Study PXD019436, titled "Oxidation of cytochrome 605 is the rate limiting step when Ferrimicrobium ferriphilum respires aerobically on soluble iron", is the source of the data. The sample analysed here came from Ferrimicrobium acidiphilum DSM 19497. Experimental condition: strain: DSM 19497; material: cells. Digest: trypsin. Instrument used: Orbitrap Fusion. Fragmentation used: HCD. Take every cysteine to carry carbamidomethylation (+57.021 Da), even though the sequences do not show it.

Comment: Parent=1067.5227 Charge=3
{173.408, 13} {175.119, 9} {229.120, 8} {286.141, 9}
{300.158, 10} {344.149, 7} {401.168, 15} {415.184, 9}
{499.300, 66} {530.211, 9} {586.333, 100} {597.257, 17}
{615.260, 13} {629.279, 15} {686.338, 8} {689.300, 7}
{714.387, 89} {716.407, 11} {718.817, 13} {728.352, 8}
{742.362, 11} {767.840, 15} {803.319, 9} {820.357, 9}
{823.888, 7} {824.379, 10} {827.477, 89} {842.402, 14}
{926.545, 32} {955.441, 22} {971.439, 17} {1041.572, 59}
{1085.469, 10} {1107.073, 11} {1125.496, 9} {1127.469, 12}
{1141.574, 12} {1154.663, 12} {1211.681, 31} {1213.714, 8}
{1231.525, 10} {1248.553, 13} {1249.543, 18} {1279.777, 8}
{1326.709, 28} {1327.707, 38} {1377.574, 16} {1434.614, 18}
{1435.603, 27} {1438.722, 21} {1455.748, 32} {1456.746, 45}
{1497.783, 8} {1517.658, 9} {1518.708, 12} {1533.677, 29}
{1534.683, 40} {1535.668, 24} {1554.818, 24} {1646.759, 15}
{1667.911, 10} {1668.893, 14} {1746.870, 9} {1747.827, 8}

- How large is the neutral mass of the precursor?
  That works out to 3199.546 Da: (m/z − 1.00728) × 3.

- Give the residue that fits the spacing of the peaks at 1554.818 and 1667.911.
  Observed difference: 113.093. Matching residue: leucine or isoleucine (L/I). Residue mass: 113.084.

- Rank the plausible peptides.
  EAVEDAVQENYEGVIVEN[Deamidated]GLDVIQSPNLR (confident, 98%)

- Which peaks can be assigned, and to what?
  y1 at 175.12; int(VE) at 229.12; int(DAV) at 286.14; b3 at 300.16; int(VED) at 344.15; int(VEN[Deamidated]G) at 401.17; int(AVED) at 415.18; y4 at 499.30; y5 at 586.33; b6-H2O at 597.26; b6 at 615.26; y6 at 714.39; b8-H2O at 824.38; y7 at 827.48; b8 at 842.40; y8 at 926.55; b9 at 971.44; y9 at 1041.57; b10 at 1085.47; y20-NH3²⁺ at 1107.07; y10 at 1154.66; y11 at 1211.68; b11-NH3 at 1231.53; b11 at 1248.55; y12 at 1326.71; y12 M+1 at 1327.71; b12 at 1377.57; b13 at 1434.61; y13-NH3 at 1438.72; y13 at 1455.75; y13 M+1 at 1456.75; b14 at 1533.68; b14 M+1 at 1534.68; y14 at 1554.82; b15 at 1646.76; y15 at 1667.91

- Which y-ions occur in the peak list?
  y1, y4, y5, y6, y7, y8, y9, y10, y11, y12, y13, y14 and y15.